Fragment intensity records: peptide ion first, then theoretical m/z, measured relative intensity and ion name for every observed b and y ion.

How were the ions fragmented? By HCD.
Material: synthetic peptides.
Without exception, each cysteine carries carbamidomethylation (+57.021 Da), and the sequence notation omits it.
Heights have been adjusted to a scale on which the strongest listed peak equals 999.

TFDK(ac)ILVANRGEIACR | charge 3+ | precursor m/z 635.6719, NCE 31
- 175.1190;30 y1
- 249.1234;70 b2
- 364.1503;30 b3
- 488.2431;30 y8++
- 519.2708;20 y4
- 523.7617;150 y9++
- 534.2559;60 b4
- 573.2958;240 y10++
- 629.8379;669 y11++
- 647.3399;30 b5
- 686.3799;509 y12++
- 705.3348;10 y6
- 771.4327;330 y13++
- 828.9462;999 y14++
- 902.4803;60 y15++

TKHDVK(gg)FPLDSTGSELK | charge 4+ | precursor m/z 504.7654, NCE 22
- 147.1128;40 y1
- 230.1499;30 b2
- 260.1969;110 y2
- 267.1501;40 y5++
- 317.6740;130 y6++
- 324.1750;10 b7+++
- 356.5259;60 b8+++
- 361.1900;130 y7++
- 389.2395;30 y3
- 394.2206;110 b9+++
- 412.2247;50 b6++
- 418.7034;20 y8++
- 432.5629;380 b10+++
- 461.5736;150 b11+++
- 476.2715;140 y4
- 482.2358;40 b4
- 485.7589;140 b7++
- 495.2562;30 b12+++
- 533.2930;999 y5
- 534.2853;270 b8++
- 581.3042;40 b5
- 590.8273;270 b9++
- 634.3406;330 y6
- 648.3408;500 b10++
- 691.8568;310 b11++
- 721.3727;250 y7
- 742.3806;30 b12++
- 770.8914;20 b13++
- 823.4421;20 b6
- 836.3996;280 y8
- 970.5105;30 b7

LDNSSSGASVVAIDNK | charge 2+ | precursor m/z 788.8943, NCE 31
- 147.1128;100 y1
- 229.1183;370 b2
- 261.1557;470 y2
- 343.1612;250 b3
- 376.1827;779 y3
- 430.1932;160 b4
- 489.2667;440 y4
- 517.2253;30 b5
- 560.3038;999 y5
- 604.2573;20 b6
- 659.3723;599 y6
- 732.3159;40 b8
- 758.4407;180 y7
- 819.3479;20 b9
- 845.4727;539 y8
- 916.5098;240 y9
- 918.4163;40 b10
- 973.5313;629 y10
- 1017.4847;20 b11
- 1060.5634;679 y11
- 1088.5219;40 b12
- 1147.5953;569 y12
- 1234.6273;200 y13
- 1348.6703;60 y14
- 1463.6973;40 y15

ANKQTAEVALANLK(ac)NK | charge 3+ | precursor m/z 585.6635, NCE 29
- 147.1128;70 y1
- 186.0873;80 b2
- 261.1557;160 y2
- 307.6665;10 b6++
- 314.1823;30 b3
- 329.6978;20 y5++
- 365.2163;30 y6++
- 372.1878;130 b7++
- 421.7220;220 b8++
- 431.2613;300 y3
- 442.2408;50 b4
- 457.2405;200 b9++
- 513.7825;70 b10++
- 543.2885;50 b5
- 544.3453;160 y4
- 549.3011;30 b11++
- 606.3226;10 b12++
- 614.3256;80 b6
- 658.3882;579 y5
- 662.8646;20 b13++
- 729.4254;999 y6
- 743.3682;390 b7
- 842.5094;509 y7
- 1012.6149;60 y9
- 1026.5579;40 b10
- 1097.5950;10 b11

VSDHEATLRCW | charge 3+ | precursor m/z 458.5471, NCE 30
- 187.1077;30 b2
- 205.0972;60 y1
- 284.6217;30 b5++
- 320.1403;20 b6++
- 365.1278;80 y2
- 439.1936;20 b4
- 505.2567;30 b9++
- 521.2289;210 y3
- 536.7533;390 y8++
- 568.2361;30 b5
- 585.2720;60 b10++
- 594.2667;120 y9++
- 634.3130;220 y4
- 637.7828;999 y10++
- 639.2733;50 b6
- 735.3607;290 y5
- 740.3210;20 b7
- 806.3978;460 y6
- 935.4404;280 y7
- 1072.4993;20 y8

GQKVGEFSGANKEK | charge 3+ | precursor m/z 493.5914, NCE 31
- 147.1128;647 y1
- 186.0873;352 b2
- 259.6503;34 y4++
- 276.1554;91 y2
- 295.1689;68 y5++
- 314.1823;125 b3
- 323.6796;329 y6++
- 367.1956;386 y7++
- 373.6952;193 b7++
- 404.2504;79 y3
- 413.2507;340 b4
- 417.2112;57 b8++
- 440.7298;409 y8++
- 470.2722;125 b5
- 505.2511;45 y9++
- 518.2933;261 y4
- 533.7618;397 y10++
- 583.2960;522 y11++
- 589.3304;193 y5
- 599.3148;647 b6
- 646.3519;999 y6
- 647.3435;897 y12++
- 666.8307;159 b13++
- 733.3839;738 y7
- 746.3832;363 b7
- 880.4523;114 y8
- 1066.5164;79 y10

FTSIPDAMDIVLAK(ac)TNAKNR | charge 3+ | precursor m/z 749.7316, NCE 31
- 175.1190;20 y1
- 249.1234;110 b2
- 289.1619;20 y2
- 336.1554;50 b3
- 417.2568;20 y3
- 602.3369;30 y5
- 635.3855;50 y11++
- 692.8990;50 y12++
- 703.3846;120 y6
- 758.4193;30 y13++
- 793.9378;130 y14++
- 851.4512;80 y15++
- 873.4901;160 y7
- 899.9777;999 y16++
- 944.5272;260 y8
- 956.5197;50 y17++
- 1000.0357;60 y18++
- 1057.6113;280 y9
- 1156.6797;240 y10
- 1269.7638;90 y11
- 1384.7906;80 y12

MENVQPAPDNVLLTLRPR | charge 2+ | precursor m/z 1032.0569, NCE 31
- 175.1190;270 y1
- 261.0904;320 b2
- 272.1717;300 y2
- 375.1333;999 b3
- 474.2017;649 b4
- 541.3569;649 y4
- 602.2603;270 b5
- 642.4045;90 y5
- 647.3855;370 y11++
- 731.4304;999 y13++
- 770.3502;90 b7
- 795.4597;80 y14++
- 844.9940;90 y15++
- 868.5727;90 y7
- 902.0154;679 y16++
- 982.4299;130 b9
- 1081.6841;899 y9
- 1293.7638;250 y11
- 1364.8009;80 y12
- 1461.8536;709 y13
- 1888.9950;80 b17

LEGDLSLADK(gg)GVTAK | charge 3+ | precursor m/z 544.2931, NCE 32
- 147.1128;460 y1
- 218.1499;200 y2
- 243.1339;539 b2
- 300.1554;120 b3
- 319.1976;420 y3
- 359.2163;60 y6++
- 415.1823;120 b4
- 416.7298;70 y7++
- 418.2660;80 y4
- 452.2484;140 y8++
- 475.2875;529 y5
- 508.7904;130 y9++
- 608.8484;250 y11++
- 615.2985;120 b6
- 666.3619;150 y12++
- 694.8726;200 y13++
- 717.4254;340 y6
- 832.4523;579 y7
- 903.4894;999 y8
- 1016.5735;350 y9
- 1103.6055;390 y10

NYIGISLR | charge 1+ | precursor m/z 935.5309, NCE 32
- 175.1190;839 y1
- 278.1135;969 b2
- 288.2030;190 y2
- 391.1976;509 b3
- 448.2191;999 b4
- 561.3031;230 b5
- 658.4246;200 y6

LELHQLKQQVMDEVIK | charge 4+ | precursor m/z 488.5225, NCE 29
- 147.1128;470 y1
- 243.1339;360 b2
- 247.1421;40 b4++
- 260.1969;390 y2
- 302.1711;10 y5++
- 311.1714;40 b5++
- 356.2180;10 b3
- 359.2653;170 y3
- 367.6913;70 y6++
- 373.5487;20 b9+++
- 406.5715;10 b10+++
- 431.7609;30 b7++
- 488.3079;509 y4
- 488.5940;10 b12+++
- 493.2769;90 b4
- 495.7902;130 b8++
- 532.6240;529 y13+++
- 559.8195;350 b9++
- 570.3187;300 y14+++
- 602.3257;180 b15+++
- 603.3348;939 y5
- 609.3537;280 b10++
- 613.3329;390 y15+++
- 621.3355;230 b5
- 665.8736;110 y11++
- 674.8739;30 b11++
- 729.9029;200 y12++
- 732.3874;90 b12++
- 734.3753;999 y6
- 796.9087;60 b13++
- 798.4323;100 y13++
- 833.4437;200 y7
- 862.5145;50 b7
- 961.5023;80 y8
- 1089.5609;40 y9

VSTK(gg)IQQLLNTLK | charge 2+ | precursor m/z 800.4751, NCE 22
- 147.1128;150 y1
- 260.1969;110 y2
- 361.2445;150 y3
- 475.2875;370 y4
- 530.2933;260 b4
- 588.3715;300 y5
- 643.3774;549 b5
- 656.9010;290 y10++
- 670.8802;90 b11++
- 701.4556;180 y6
- 707.4248;999 y11++
- 727.4223;80 b12++
- 750.9409;390 y12++
- 771.4359;230 b6
- 829.5142;240 y7
- 899.4945;160 b7
- 957.5728;709 y8
- 1012.5786;190 b8
- 1070.6569;430 y9
- 1125.6626;330 b9
- 1239.7056;100 b10
- 1312.7947;40 y10
- 1340.7533;80 b11
- 1453.8373;120 b12

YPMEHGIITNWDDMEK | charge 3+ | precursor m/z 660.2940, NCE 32
- 147.1128;320 y1
- 261.1234;150 b2
- 276.1554;250 y2
- 329.6363;140 b5++
- 358.1471;450 b6++
- 407.1959;410 y3
- 414.6891;220 b7++
- 471.2311;90 b8++
- 521.2064;60 b4
- 521.7549;20 b9++
- 522.2228;509 y4
- 578.7764;20 b10++
- 637.2498;679 y5
- 658.2654;90 b5
- 715.2868;609 b6
- 729.8377;190 y12++
- 794.3590;50 y13++
- 823.3291;759 y6
- 828.3709;889 b7
- 859.8793;160 y14++
- 908.4056;490 y15++
- 937.3720;669 y7
- 941.4550;240 b8
- 1038.4197;999 y8
- 1042.5027;50 b9
- 1151.5038;380 y9
- 1156.5455;120 b10
- 1264.5878;50 y10
- 1321.6093;160 y11
- 1458.6682;30 y12

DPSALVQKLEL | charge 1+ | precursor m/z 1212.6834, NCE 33
- 213.0870;20 b2
- 300.1190;60 b3
- 371.1561;400 b4
- 484.2402;999 b5
- 502.3235;260 y4
- 583.3086;779 b6
- 630.3821;200 y5
- 711.3672;240 b7
- 729.4505;90 y6
- 839.4622;80 b8
- 842.5346;40 y7
- 913.5717;20 y8
- 952.5462;410 b9
- 1000.6037;30 y9
- 1081.5887;210 b10
- 1097.6565;250 y10